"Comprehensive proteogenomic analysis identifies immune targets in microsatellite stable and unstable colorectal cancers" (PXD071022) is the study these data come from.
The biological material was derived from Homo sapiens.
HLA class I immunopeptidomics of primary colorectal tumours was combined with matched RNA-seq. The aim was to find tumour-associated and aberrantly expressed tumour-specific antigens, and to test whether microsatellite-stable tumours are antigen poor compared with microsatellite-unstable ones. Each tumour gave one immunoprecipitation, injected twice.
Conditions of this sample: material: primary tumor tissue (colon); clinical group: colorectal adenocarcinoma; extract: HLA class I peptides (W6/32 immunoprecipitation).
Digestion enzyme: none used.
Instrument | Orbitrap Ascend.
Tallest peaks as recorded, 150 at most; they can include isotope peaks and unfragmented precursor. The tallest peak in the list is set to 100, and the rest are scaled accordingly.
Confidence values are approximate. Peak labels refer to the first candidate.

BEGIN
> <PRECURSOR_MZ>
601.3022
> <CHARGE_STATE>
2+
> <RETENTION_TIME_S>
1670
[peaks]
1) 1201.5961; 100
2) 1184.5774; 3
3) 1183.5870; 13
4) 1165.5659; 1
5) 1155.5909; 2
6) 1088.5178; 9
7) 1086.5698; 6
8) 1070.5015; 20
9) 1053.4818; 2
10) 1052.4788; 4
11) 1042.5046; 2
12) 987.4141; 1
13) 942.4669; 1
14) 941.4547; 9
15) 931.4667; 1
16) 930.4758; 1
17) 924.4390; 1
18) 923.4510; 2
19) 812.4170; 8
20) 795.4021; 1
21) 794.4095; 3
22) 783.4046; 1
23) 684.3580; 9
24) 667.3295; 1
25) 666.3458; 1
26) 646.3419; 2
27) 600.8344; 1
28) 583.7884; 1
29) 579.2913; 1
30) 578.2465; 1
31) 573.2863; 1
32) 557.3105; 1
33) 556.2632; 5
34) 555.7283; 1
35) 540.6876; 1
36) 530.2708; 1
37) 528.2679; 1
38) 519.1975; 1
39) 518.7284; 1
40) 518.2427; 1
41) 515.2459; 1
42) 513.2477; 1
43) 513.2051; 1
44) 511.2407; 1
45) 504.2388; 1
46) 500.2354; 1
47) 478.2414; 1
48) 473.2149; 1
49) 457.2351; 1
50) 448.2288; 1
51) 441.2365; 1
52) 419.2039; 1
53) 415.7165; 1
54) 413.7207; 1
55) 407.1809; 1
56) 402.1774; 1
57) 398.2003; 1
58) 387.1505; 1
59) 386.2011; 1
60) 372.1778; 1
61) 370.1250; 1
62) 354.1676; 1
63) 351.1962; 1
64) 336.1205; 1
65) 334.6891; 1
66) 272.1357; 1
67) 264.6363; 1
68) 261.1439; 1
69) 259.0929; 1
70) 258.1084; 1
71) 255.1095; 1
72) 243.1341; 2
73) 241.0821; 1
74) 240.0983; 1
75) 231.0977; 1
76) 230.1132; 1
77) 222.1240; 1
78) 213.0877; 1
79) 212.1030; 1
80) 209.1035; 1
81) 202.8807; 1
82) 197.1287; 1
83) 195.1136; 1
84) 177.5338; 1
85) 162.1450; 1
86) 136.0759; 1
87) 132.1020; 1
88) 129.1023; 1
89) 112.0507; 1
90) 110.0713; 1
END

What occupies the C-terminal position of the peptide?
Leucine or isoleucine (L/I)

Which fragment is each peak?
1201.5961 is precursor, 1070.5015 is b8, 941.4547 is b7, 684.3580 is b5, 812.4170 is b6, 1086.5698 is y8, 556.2632 is b4, 794.4095 is b6-H2O, 923.4510 is b7-H2O, 1042.5046 is a8, 646.3419 is y5, 243.1341 is y2-H2O, 500.2354 is y4-H2O, 518.2427 is y4, 528.2679 is a4, 272.1357 is b2, 255.1095 is b2-NH3, 387.1505 is internal QEE, 419.2039 is b3, 924.4390 is b7-NH3, 132.1020 is y1, 930.4758 is y7, 110.0713 is imm H, 515.2459 is internal KQEE, 372.1778 is y3-H2O, 261.1439 is y2, 402.1774 is b3-NH3, 441.2365 is internal RFH, 666.3458 is b5-H2O, 783.4046 is y6, 386.2011 is internal KQE, 667.3295 is b5-NH3, 398.2003 is b6-NH3²⁺

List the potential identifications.
DRFHKQEEL
Chance of being right: 99%
Competing matches: -

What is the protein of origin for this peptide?
Intermembrane lipid transfer protein VPS13D (VPS13D, Q5THJ4), residues 394 to 402.

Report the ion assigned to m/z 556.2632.
Identity of m/z 556.2632: b4 - the first 4 residues (DRFH), charge 1+.

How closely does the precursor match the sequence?
Error +0.9 ppm vs. calculated m/z 601.3016.